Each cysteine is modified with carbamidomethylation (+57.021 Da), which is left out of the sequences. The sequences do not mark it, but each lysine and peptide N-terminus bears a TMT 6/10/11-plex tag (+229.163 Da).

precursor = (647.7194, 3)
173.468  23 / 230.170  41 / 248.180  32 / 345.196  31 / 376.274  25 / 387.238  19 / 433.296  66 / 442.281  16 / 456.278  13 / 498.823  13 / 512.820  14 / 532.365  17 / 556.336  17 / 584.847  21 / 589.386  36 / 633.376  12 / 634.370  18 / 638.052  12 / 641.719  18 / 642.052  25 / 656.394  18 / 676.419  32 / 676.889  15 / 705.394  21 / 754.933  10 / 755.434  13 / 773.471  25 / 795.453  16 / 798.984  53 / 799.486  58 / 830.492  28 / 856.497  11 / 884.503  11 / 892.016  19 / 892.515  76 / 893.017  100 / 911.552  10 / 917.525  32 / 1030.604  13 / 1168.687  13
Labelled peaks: {"tag ion": 230.170, "b1": 345.196, "y1": 376.274, "y6^2": 387.238, "y2": 433.296, "b6^2": 456.278, "b7^2": 512.820, "y3": 532.365, "b8^2": 556.336, "b9^2": 584.847, "y4": 589.386, "b10^2": 633.376, "precursor-H2O^3": 641.719, "precursor-NH3^3": 642.052, "y5": 676.419, "b11^2": 676.889, "b12^2": 705.394, "b13^2": 754.933, "b13^2+i": 755.434, "y6": 773.471, "b5-NH3": 795.453, "y14^2": 798.984, "y14^2+i": 799.486, "y7": 830.492, "b6": 911.552, "y8": 917.525, "y9": 1030.604, "b9": 1168.687}
Matches: {"DTRPIVISGPSGVGK": 0.99}
Modified residues: only the fixed ones; Elemental formula: C80[13C]8H151N21[15N]2O25; Intensity explained: 67%; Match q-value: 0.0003; Source protein: Guanylate kinase (CTHT_0035690, G0S705); Residues: 7-21; Species: Chaetomium thermophilum; Observed mass: 1940.136 Da; Order not fixed by the main ion series: T2-V6

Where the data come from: The sample was prepared from Thermochaetoides thermophila. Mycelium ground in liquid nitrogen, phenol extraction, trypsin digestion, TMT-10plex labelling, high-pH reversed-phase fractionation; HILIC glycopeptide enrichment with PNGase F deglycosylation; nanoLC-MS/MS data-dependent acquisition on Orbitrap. Sample details: strain: CGMCC 3.17990; material: mycelium; medium: CCM medium; time: 3 days growth; temperature: 30, 50 and 55 °C mixed in one TMT set; fraction: 17. Protease for the digest: trypsin. Note that the data were acquired on Q Exactive Plus with HCD fragmentation.